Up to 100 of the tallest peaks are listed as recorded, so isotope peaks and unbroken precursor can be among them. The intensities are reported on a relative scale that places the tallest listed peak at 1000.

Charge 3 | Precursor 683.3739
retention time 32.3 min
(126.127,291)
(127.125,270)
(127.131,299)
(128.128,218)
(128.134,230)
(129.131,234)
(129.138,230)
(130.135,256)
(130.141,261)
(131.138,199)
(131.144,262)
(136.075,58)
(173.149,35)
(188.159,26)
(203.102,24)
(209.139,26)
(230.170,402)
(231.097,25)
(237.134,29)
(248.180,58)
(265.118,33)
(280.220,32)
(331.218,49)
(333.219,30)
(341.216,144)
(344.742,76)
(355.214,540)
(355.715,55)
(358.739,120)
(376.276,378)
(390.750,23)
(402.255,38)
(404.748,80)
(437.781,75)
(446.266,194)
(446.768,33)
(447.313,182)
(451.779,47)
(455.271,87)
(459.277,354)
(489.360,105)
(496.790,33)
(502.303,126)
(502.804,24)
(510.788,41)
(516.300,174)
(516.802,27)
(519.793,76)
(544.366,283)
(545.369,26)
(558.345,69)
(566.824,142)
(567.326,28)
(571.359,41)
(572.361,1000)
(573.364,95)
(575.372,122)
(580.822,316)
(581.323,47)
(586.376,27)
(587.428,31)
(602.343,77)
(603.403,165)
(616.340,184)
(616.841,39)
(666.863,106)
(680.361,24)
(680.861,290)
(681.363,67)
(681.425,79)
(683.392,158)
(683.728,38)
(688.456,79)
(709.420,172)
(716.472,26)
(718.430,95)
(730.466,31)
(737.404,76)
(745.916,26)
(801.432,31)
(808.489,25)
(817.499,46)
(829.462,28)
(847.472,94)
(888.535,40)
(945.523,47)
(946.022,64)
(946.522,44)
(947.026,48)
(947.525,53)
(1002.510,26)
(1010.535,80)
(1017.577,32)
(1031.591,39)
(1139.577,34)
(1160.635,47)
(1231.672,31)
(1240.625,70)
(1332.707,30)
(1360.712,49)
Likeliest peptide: [+229.1629]-TAGLHVTEYEDNLK[+229.1629]
ID confidence: 99%
Competing matches: -
PTMs: a TMT 6/10/11-plex tag on the N-terminus and a TMT 6/10/11-plex tag on K14; Elemental formula: C85[13C]8H148N20[15N]2O29; Monoisotopic mass: 2047.0992 Da; Error: +0.3 ppm; Matched intensity: 66%; Backbone bonds with an ion: 13 of 13; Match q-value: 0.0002; Protein match: Electron transfer flavoprotein-ubiquinone oxidoreductase, mitochondrial (Etfdh, Q6UPE1); Location: 426-439; Taxon: Rattus norvegicus; Precursor neutral mass: 2047.100 Da; Residues whose order the peaks leave open: none
Annotated peaks: 572.361 b4, 355.214 b5^2, 230.170 cleaved tag, 376.276 y1, 459.277 b3, 127.131 reporter, 126.127 reporter, 544.366 a4, 127.125 reporter, 131.144 reporter, 130.141 reporter, 130.135 reporter, 129.131 reporter, 128.134 reporter, 129.138 reporter, 128.128 reporter, 131.138 reporter, 446.266 b7-H2O^2, 709.420 b5, 603.403 y3, 489.360 y2, 573.364 b4 M+1, 718.430 y4, 847.472 y5, 455.271 b7^2, 404.748 b6^2, 1010.535 y6, 681.425 a5, 519.793 b8^2, 1240.625 y8, 136.075 imm(Y), 355.715 b5^2 M+1, 331.218 b1, 510.788 b8-H2O^2, 402.255 b2, 1139.577 y7, 446.768 b7-H2O^2 M+1, 237.134 internal HV, 829.462 y5-H2O, 586.376 y3-NH3, 545.369 a4 M+1, 209.139 internal HV-CO, 808.489 b6, 231.097 internal TE, 203.102 internal TE-CO
Looks chimeric with: [+229.1629]-K[+229.1629]EWEEAELQAK[+229.1629] [z=3] - 447.313 y2, 575.372 y3, 688.456 y4, 716.472 b2, 817.499 y5, 888.535 y6, 1017.577 y7, 1031.591 b4, 1160.635 b5, 1231.672 b6, 1332.707 y9, 1360.712 b7

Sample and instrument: The material is from Rattus norvegicus. Sample conditions: material: whole brain. Proteins were cut into peptides with trypsin. Tandem mass spectra were obtained on Orbitrap Fusion by means of HCD fragmentation.